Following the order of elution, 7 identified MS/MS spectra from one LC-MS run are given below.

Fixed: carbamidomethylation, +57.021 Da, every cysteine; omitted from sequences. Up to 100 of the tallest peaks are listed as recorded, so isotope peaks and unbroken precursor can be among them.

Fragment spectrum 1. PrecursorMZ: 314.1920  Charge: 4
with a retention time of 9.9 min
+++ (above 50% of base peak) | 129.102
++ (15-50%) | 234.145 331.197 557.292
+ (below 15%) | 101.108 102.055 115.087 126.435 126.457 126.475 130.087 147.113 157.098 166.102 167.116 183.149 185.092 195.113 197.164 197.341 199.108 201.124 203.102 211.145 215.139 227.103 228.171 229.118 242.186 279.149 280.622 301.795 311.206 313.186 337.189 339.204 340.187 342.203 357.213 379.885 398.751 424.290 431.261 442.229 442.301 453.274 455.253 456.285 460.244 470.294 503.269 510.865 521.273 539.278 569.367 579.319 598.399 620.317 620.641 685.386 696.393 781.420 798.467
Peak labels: 101.108 = K immonium | 102.055 = E immonium | 129.102 = y1-H2O | 130.087 = y1-NH3 | 147.113 = y1 | 157.098 = y3-H2O 2+ | 166.102 = y3 2+ | 211.145 = b2-NH3 | 228.171 = b2 | 234.145 = y2 | 279.149 = y5 2+ | 313.186 = y3-H2O | 331.197 = y3 | 339.204 = internal KVE-H2O | 342.203 = internal VEI | 357.213 = internal KVE | 442.229 = y4-H2O | 453.274 = b8-H2O 2+ | 455.253 = y8-H2O 2+ | 456.285 = b4 | 460.244 = y4 | 470.294 = internal KVEI | 539.278 = y5-H2O | 557.292 = y5 | 569.367 = b5 | 685.386 = y6 | 798.467 = y7
Assignment: VKVEIKPEPSK (confidence 0.98)
Modifications: none | Chemical formula: C57H100N14O17 | Cleavages seen: 8 of 10 | Protein: Carbohydrate kinase PfkB domain-containing protein (SMACR_00402, A0A8S8ZP86) | Species: Sordaria macrospora

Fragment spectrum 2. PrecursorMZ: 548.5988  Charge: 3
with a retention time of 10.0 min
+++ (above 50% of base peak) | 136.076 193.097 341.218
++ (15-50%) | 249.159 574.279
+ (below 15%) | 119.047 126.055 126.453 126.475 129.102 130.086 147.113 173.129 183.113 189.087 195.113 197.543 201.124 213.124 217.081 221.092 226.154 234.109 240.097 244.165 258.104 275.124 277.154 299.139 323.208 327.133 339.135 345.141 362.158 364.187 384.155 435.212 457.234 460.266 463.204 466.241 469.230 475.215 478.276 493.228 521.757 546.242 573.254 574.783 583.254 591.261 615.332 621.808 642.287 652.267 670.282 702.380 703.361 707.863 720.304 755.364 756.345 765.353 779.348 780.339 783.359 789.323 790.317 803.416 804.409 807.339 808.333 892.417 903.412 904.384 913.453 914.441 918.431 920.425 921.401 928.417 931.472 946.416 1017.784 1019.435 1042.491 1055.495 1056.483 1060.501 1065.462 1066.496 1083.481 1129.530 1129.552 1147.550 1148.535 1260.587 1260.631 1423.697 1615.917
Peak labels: 129.102 = y1-H2O | 130.086 = y1-NH3 | 136.076 = Y immonium | 147.113 = y1 | 173.129 = internal IS-CO | 183.113 = internal IS-H2O | 189.087 = internal TS | 193.097 = a2 | 195.113 = internal PP | 201.124 = internal IS | 217.081 = internal SE | 221.092 = b2 | 226.154 = y2-H2O | 244.165 = y2 | 249.159 = internal YI-CO | 275.124 = internal HH | 277.154 = internal YI | 299.139 = internal YY-CO | 323.208 = y3-H2O | 327.133 = internal YY | 341.218 = y3 | 345.141 = internal SEQ | 362.158 = internal SHH | 364.187 = internal YIS | 384.155 = b3 | 457.234 = y8-H2O 2+ | 460.266 = y4-H2O | 463.204 = internal TSHH | 466.241 = y8 2+ | 469.230 = internal HHPP | 478.276 = y4 | 493.228 = internal YISE | 521.757 = y9-H2O 2+ | 574.279 = y10 2+ | 574.783 = y10 2+ iso1 | 615.332 = y5 | 803.416 = y7 | 914.441 = y8-NH3 | 931.472 = y8 | 1129.530 = y10-H2O | 1147.550 = y10 | 1260.631 = y11 | 1423.697 = y12
Assignment: GYYISEQTSHHPPK (confidence 0.99)
Modifications: none | Chemical formula: C74H106N20O23 | Cleavages seen: 10 of 13 | Protein: Oxysterol-binding protein (SMACR_02977, A0A8S8ZZK9) | Species: Sordaria macrospora

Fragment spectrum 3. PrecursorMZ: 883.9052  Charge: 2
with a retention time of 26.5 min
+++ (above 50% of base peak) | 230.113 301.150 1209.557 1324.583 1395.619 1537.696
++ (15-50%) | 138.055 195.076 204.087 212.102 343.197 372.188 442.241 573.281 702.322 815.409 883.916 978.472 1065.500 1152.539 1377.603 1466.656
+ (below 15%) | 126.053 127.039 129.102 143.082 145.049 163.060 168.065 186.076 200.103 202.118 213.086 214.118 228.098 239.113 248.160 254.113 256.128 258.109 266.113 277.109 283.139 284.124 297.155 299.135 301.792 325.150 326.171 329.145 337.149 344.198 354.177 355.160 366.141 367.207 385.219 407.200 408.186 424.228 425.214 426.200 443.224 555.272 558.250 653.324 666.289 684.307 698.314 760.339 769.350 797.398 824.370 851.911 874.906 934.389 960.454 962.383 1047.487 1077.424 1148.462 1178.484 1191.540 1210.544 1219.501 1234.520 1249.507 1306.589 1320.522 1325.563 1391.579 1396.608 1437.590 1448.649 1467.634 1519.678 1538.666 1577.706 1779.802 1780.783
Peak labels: 129.102 = y1-H2O | 143.082 = internal AA | 200.103 = internal QA | 202.118 = a2 | 212.102 = b2-H2O | 213.086 = b2-NH3 | 214.118 = internal AAA | 230.113 = b2 | 239.113 = internal HT | 248.160 = y2 | 258.109 = internal AAD | 283.139 = b3-H2O | 284.124 = b3-NH3 | 301.150 = b3 | 329.145 = internal AAAD | 354.177 = b4-H2O | 355.160 = b4-NH3 | 367.207 = y3-H2O | 372.188 = b4 | 385.219 = y3 | 424.228 = y4-H2O | 425.214 = b5-H2O | 426.200 = b5-NH3 | 442.241 = y4 | 443.224 = b5 | 555.272 = y5-H2O | 558.250 = b6 | 573.281 = y5 | 698.314 = y13 2+ | 702.322 = y6 | 769.350 = y15 2+ | 797.398 = y7-H2O | 815.409 = y7 | 824.370 = y16-H2O 2+ | 874.906 = precursor-H2O 2+ | 934.389 = b10-H2O | 960.454 = y8-H2O | 978.472 = y8 | 1152.539 = y10 | 1191.540 = y11-H2O | 1209.557 = y11 | 1324.583 = y12 | 1325.563 = b13 | 1377.603 = y13-H2O | 1395.619 = y13 | 1448.649 = y14-H2O | 1466.656 = y14 | 1519.678 = y15-H2O | 1537.696 = y15
Assignment: TQAAADGSSYLEMGHTK (confidence 0.99)
Modifications: none | Chemical formula: C73H115N21O28S | Cleavages seen: 13 of 16 | Protein: Exoribonuclease phosphorolytic domain-containing protein (SMACR_01493, A0A8S8ZF32) | Species: Sordaria macrospora

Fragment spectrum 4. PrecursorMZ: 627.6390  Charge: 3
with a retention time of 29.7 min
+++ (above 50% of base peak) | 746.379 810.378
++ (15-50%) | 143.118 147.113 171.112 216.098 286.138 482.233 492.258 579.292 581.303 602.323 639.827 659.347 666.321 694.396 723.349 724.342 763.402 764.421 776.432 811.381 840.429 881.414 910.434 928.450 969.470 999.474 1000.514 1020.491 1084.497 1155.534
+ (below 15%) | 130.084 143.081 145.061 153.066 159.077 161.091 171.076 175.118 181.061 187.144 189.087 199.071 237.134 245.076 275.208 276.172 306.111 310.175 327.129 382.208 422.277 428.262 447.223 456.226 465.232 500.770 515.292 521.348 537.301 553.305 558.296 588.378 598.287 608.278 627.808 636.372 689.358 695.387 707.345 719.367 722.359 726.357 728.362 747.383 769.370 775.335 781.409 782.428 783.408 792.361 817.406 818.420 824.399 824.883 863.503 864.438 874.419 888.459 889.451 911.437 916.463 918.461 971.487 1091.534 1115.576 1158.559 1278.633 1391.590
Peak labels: 147.113 = y1 | 199.071 = b2-NH3 | 216.098 = b2 | 275.208 = y2 | 327.129 = b3-NH3 | 422.277 = y3 | 521.348 = y4 | 558.296 = y9 2+ | 639.827 = y10 2+ | 689.358 = y11 2+ | 764.421 = y6 | 769.370 = y12 2+ | 824.399 = y13-H2O 2+ | 824.883 = y13-NH3 2+ | 863.503 = y7 | 881.414 = y14-H2O 2+ | 1115.576 = y9 | 1278.633 = y10
Assignment: TNQCVYDHVNEVFKK (confidence 0.90)
Modifications: only the fixed ones | Chemical formula: C82H125N23O26S | Cleavages seen: 11 of 14 | Protein: Peptidase M20 dimerisation domain-containing protein (SMACR_06937, A0A8S8ZS56) | Species: Sordaria macrospora
Looks chimeric with: STGVHVLSM(+15.99)AASGSSGM(+15.99)LR/3 at m/z 627.30, with 175.118 = y1 | 189.087 = b2 | 482.233 = b5 | 492.258 = y4 | 579.292 = y5 | 581.303 = b6 | 666.321 = y6 | 723.349 = y7 | 810.378 = y8 | 928.450 = b9

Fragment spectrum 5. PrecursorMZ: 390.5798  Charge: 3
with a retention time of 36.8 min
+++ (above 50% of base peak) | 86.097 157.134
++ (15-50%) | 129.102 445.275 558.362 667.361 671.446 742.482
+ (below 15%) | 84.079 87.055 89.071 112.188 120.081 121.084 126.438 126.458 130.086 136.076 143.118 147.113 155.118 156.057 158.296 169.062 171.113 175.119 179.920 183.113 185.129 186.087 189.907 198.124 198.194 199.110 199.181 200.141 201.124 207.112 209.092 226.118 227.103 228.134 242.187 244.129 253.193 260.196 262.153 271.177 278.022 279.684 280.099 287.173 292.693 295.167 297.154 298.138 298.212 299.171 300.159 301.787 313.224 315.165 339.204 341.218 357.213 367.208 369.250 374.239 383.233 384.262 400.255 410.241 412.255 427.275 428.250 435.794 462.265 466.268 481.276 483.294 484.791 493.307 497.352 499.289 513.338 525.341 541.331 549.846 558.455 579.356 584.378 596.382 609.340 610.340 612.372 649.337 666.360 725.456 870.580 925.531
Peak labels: 86.097 = L/I immonium | 87.055 = N immonium | 129.102 = y1-H2O | 130.086 = y1-NH3 | 147.113 = y1 | 157.134 = a2 | 185.129 = b2 | 186.087 = internal AN | 200.141 = internal KA | 228.134 = internal NI | 242.187 = y2-H2O | 244.129 = internal DK | 260.196 = y2 | 279.684 = y5 2+ | 298.212 = internal ALI | 299.171 = internal IAN | 300.159 = b3 | 313.224 = internal KAL | 315.165 = internal DKA | 357.213 = y3-NH3 | 369.250 = internal ALIA | 374.239 = y3 | 400.255 = a4 | 410.241 = b4-H2O | 412.255 = internal LIAN | 427.275 = y8-NH3 2+ | 428.250 = b4 | 435.794 = y8 2+ | 445.275 = y4 | 481.276 = b5-H2O | 484.791 = y9-NH3 2+ | 493.307 = y9 2+ | 499.289 = b5 | 541.331 = y5-NH3 | 549.846 = y10 2+ | 558.362 = y5 | 584.378 = a6 | 612.372 = b6 | 671.446 = y6 | 725.456 = b7 | 742.482 = y7 | 870.580 = y8
Assignment: AIDKALIANIK (confidence 0.99)
Modifications: none | Chemical formula: C53H96N14O15 | Cleavages seen: 10 of 10 | Protein: 60S ribosomal protein L6 (SMACR_04364, A0A8S9A6G8) | Species: Sordaria macrospora

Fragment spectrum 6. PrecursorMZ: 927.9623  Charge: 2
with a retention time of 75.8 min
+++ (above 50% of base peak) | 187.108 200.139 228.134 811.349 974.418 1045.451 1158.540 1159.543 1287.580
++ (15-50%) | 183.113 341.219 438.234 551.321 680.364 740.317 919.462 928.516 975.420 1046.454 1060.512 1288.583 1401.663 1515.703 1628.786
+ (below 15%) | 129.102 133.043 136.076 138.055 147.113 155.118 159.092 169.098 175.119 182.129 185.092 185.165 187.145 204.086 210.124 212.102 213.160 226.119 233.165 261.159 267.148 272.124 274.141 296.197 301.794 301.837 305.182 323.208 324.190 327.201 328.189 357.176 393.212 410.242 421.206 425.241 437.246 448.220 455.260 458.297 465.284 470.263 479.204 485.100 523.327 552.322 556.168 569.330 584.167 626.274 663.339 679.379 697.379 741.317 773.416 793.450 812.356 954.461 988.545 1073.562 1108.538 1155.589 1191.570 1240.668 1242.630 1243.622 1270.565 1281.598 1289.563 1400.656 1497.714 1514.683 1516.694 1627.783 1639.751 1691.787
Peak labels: 133.043 = C(cam) immonium | 136.076 = Y immonium | 175.119 = y1 | 185.165 = internal VL-CO | 200.139 = a2 | 210.124 = b2-H2O | 213.160 = internal VL | 228.134 = b2 | 323.208 = b3-H2O | 324.190 = b3-NH3 | 327.201 = internal VLN | 341.219 = b3 | 357.176 = internal NLE | 437.246 = b4-H2O | 438.234 = b4-NH3 | 455.260 = b4 | 470.263 = internal LNLE | 479.204 = y4 | 551.321 = b5-NH3 | 552.322 = b5-NH3 iso1 | 626.274 = y5 | 679.379 = b6-H2O | 680.364 = b6-NH3 | 697.379 = b6 | 740.317 = y6 | 741.317 = y6 iso1 | 793.450 = b7-NH3 | 811.349 = y7 | 812.356 = y7 iso1 | 919.462 = precursor-NH3 2+ | 974.418 = y8 | 975.420 = y8 iso1 | 1045.451 = y9 | 1046.454 = y9 iso1 | 1158.540 = y10 | 1159.543 = y10 iso1 | 1270.565 = y11-NH3 | 1287.580 = y11 | 1288.583 = y11 iso1 | 1400.656 = y12 | 1514.683 = y13 | 1627.783 = y14
Assignment: QVLNLELAYANFCGSR (confidence 0.99)
Modifications: only the fixed ones | Chemical formula: C81H127N23O25S | Cleavages seen: 12 of 15 | Protein: Protein arginine N-methyltransferase (SMACR_02353, A0A8S8ZTB2) | Species: Sordaria macrospora

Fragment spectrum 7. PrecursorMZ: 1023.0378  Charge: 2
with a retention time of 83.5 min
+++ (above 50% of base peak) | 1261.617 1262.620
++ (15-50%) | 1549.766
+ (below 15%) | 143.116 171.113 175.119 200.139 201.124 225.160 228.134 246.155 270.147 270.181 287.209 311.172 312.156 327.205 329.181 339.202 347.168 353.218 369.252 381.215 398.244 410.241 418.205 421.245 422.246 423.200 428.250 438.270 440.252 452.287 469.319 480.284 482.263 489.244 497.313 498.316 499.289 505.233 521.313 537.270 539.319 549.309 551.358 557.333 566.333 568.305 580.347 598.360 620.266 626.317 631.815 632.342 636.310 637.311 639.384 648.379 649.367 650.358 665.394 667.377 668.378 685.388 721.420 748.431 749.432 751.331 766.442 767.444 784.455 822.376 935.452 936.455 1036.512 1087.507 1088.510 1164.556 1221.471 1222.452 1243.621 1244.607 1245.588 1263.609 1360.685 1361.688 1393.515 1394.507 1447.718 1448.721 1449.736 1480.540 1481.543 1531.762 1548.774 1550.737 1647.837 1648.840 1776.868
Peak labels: 143.116 = a2 | 171.113 = b2 | 175.119 = y1 | 200.139 = internal VQ-CO | 201.124 = internal VT | 228.134 = internal VQ | 270.181 = b3 | 311.172 = internal QVT-H2O | 327.205 = internal VQV | 329.181 = internal QVT | 347.168 = y3 | 381.215 = b4-NH3 | 398.244 = b4 | 418.205 = y4 | 428.250 = internal VQVT | 440.252 = internal PQTL | 480.284 = b5-NH3 | 489.244 = y5 | 497.313 = b5 | 498.316 = b5 iso1 | 580.347 = b6-H2O | 598.360 = b6 | 626.317 = internal PQTLAD | 636.310 = y6 | 637.311 = y6 iso1 | 667.377 = b7-H2O | 668.378 = b7-H2O iso1 | 685.388 = b7 | 751.331 = y7 | 766.442 = b8-H2O | 767.444 = b8-H2O iso1 | 784.455 = b8 | 822.376 = y8 | 935.452 = y9 | 936.455 = y9 iso1 | 1036.512 = y10 | 1164.556 = y11 | 1243.621 = y12-H2O | 1261.617 = y12 | 1262.620 = y12 iso1 | 1360.685 = y13 | 1361.688 = y13 iso1 | 1447.718 = y14 | 1448.721 = y14 iso1 | 1449.736 = y14 iso2 | 1548.774 = y15 | 1647.837 = y16 | 1648.840 = y16 iso1
Assignment: GLVQVTSVPQTLADFAAGDR (confidence 0.99)
Modifications: none | Chemical formula: C89H145N25O30 | Cleavages seen: 17 of 19 | Protein: Uncharacterized protein (SMACR_05305, A0A8S8ZWL5) | Species: Sordaria macrospora

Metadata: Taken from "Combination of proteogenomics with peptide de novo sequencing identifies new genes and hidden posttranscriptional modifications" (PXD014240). Material from Sordaria macrospora was analysed. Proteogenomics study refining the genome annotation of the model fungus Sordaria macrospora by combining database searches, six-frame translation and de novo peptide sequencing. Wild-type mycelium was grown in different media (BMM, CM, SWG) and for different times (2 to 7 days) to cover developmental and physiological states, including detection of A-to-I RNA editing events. Mycelium ground in liquid nitrogen, buffer extraction, ethanol precipitation, trypsin or GluC digestion; fractionated peptides on Ultimate 3000 nanoLC with Q Exactive HF, or unfractionated on Orbitrap Fusion Lumos for label-free quantification and PRM; PEAKS searches. The sample: strain: R19027 (wild type); genotype: wild type; genome: PRJNA391581; material: mycelium; time: 7 days; medium: BMM liquid medium; method: trypsin digestion, pH 8. Digested with trypsin.